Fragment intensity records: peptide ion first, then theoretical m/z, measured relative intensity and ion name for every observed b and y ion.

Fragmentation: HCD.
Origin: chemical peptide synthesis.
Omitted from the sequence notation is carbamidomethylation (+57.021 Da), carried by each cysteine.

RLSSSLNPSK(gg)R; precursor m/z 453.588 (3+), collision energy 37
175.119;13.0 y1
270.192;3.0 b2
301.174;18.0 y4++
357.224;5.0 b3
417.257;8.0 y2
444.257;10.0 b4
504.289;29.0 y3
531.289;70.0 b5
601.342;100.0 y4
644.373;31.0 b6
715.385;16.0 y5
758.416;17.0 b7

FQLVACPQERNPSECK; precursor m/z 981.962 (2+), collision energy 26
276.134;100.0 b2
307.143;69.0 y2
389.218;87.0 b3
488.287;23.0 b4
559.324;19.0 b5
620.271;75.0 y5
719.354;19.0 b6
738.322;56.0 y12++
787.856;54.0 y13++
844.398;62.0 y14++
890.415;23.0 y7
1244.569;91.0 y10
1343.652;28.0 b11
1404.599;46.0 y11
1475.637;69.0 y12

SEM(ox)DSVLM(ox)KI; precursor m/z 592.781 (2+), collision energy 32
132.102;15.0 y1
217.082;100.0 b2
260.197;94.0 y2
364.117;21.0 b3
407.232;87.0 y3
479.144;15.0 b4
484.743;23.0 y8++
520.316;76.0 y4
566.176;11.0 b5
619.385;30.0 y5
665.245;7.0 b6
706.417;40.0 y6
778.329;12.0 b7
821.444;62.0 y7
925.364;14.0 b8
968.479;49.0 y8

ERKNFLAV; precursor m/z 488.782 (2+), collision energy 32
118.086;48.0 y1
189.123;100.0 y2
286.151;4.0 b2
302.207;8.0 y3
338.182;16.0 b5++
394.724;24.0 b6++
414.246;8.0 b3
424.261;8.0 y7++
430.243;28.0 b7++
528.289;24.0 b4
675.357;64.0 b5
788.441;84.0 b6
859.478;28.0 b7